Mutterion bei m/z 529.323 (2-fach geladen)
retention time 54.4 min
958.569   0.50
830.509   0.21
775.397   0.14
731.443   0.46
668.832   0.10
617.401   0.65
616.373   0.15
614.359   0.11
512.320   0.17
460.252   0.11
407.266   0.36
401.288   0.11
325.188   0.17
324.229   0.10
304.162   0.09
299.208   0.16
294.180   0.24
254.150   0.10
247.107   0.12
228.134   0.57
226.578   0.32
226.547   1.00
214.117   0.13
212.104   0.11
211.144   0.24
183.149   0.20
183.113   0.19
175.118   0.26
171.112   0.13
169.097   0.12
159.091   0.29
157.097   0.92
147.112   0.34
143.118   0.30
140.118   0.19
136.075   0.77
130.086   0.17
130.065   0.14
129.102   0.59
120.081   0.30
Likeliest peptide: VGAVNPILFK
Reliability: 0.99
Elemental formula: C51H84N12O12
Monoisotopic mass: 1056.6332 Da
Matched intensity: 59%
Bond coverage: 8 of 9
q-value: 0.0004
Order not shown by the fragments: P6-I7
Interpreted peaks:
* 120.081 = F immonium
* 129.102 = a2
* 130.086 = y1-NH3
* 143.118 = internal AV-CO
* 147.112 = y1
* 157.097 = b2
* 171.112 = internal AV
* 183.149 = internal PI-CO
* 211.144 = internal PI
* 212.104 = internal NP
* 214.117 = internal VN
* 228.134 = b3
* 294.180 = y2
* 324.229 = internal PIL
* 325.188 = internal NPI
* 407.266 = y3
* 617.401 = y5
* 731.443 = y6
* 830.509 = y7
* 958.569 = y9

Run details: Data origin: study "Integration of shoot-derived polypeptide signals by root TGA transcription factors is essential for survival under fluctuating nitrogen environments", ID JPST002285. The sample comes from Arabidopsis thaliana. The digest was prepared with trypsin. Spectra were acquired by HCD fragmentation; the instrument was Orbitrap Exploris 480.